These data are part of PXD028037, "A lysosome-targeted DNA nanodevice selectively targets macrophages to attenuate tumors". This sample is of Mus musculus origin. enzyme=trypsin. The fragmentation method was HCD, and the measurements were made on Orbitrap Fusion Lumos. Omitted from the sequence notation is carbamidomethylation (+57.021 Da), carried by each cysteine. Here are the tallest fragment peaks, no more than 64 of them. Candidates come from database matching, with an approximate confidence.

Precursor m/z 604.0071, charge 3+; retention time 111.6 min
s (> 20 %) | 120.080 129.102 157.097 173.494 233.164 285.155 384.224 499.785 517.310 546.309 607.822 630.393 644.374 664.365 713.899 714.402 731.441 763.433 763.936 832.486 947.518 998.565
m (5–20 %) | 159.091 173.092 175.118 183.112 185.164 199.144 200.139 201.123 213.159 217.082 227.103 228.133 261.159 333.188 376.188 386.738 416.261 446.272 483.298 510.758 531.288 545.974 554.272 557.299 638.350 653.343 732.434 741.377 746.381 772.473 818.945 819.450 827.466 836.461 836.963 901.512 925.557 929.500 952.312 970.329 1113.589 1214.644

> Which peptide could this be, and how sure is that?
GVQVVITDPEKLDQIR (confidence 99%)

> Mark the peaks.
- a_2, 129.10
- b_2, 157.10
- y_1, 175.12
- int. VI-CO, 185.16
- int. VV, 199.14
- int. VQ-CO, 200.14
- int. VI, 213.16
- int. TD, 217.08
- int. PE, 227.10
- int. VQ, 228.13
- b_3, 285.16
- b_4, 384.22
- y_6(2+), 386.74
- y_3, 416.26
- b_5, 483.30
- y_8(2+), 499.79
- y_4, 531.29
- y_9(2+), 557.30
- y_10(2+), 607.82
- y_5, 644.37
- y_11(2+), 664.37
- y_12(2+), 713.90
- y_12(2+) iso1, 714.40
- y_13(2+), 763.43
- y_13(2+) iso1, 763.94
- y_6, 772.47
- y_14-NH3(2+), 818.95
- y_14-NH3(2+) iso1, 819.45
- y_14(2+), 827.47
- y_7, 901.51
- y_8, 998.57
- y_9, 1113.59
- y_10, 1214.64